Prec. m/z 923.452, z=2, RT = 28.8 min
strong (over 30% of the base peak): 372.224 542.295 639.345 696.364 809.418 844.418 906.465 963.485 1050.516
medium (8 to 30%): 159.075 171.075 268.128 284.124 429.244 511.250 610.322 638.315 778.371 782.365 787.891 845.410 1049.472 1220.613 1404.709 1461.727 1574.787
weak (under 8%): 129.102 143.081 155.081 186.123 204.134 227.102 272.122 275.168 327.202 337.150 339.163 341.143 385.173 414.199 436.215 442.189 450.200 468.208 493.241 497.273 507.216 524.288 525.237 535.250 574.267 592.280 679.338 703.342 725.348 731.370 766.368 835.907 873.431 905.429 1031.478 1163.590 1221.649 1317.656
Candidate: TGP(ox)P(ox)GPSGISGPP(ox)GPP(ox)GPAGK (90%)
Calculated monoisotopic mass: 1844.8905 Da
Matched intensity: 79%
Cleavages seen: 17 of 20
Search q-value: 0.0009
Ion assignments:
ion	m/z
y(1)-H2O	129.102
GP(ox)-CO internal	143.081
GP internal	155.081
b(2)	159.075
GP(ox) internal	171.075
y(2)-H2O	186.123
y(2)	204.134
P(ox)P(ox) internal	227.102
P(ox)GP internal	268.128
b(3)	272.122
y(3)	275.168
GP(ox)P(ox) internal	284.124
P(ox)GPA internal	339.163
GP(ox)P(ox)G internal	341.143
y(4)	372.224
b(4)	385.173
a(5)	414.199
y(5)	429.244
PP(ox)GPA internal	436.215
b(5)	442.189
P(ox)P(ox)GPS internal	468.208
PP(ox)GPAG internal	493.241
PP(ox)GPP(ox)G internal	535.250
y(6)	542.295
y(7)	639.345
y(8)-NH3	679.338
y(8)	696.364
y(17)^2	731.370
b(9)-H2O	778.371
y(18)^2	787.891
y(9)	809.418
y(19)-NH3^2	835.907
y(19)^2	844.418
y(10)	906.465
y(11)	963.485
y(12)	1050.516
y(13)	1163.590
y(14)	1220.613
y(16)	1404.709
y(17)	1461.727
y(18)	1574.787

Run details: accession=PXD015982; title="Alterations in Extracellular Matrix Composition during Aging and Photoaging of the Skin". Sample source (organism): Homo sapiens. Sample conditions: material: skin, forearm (sun-exposed); extract: insoluble ECM fraction (CNBr digest). The proteins underwent trypsin digestion. MS instrument: LTQ Orbitrap Velos | fragmentation: HCD.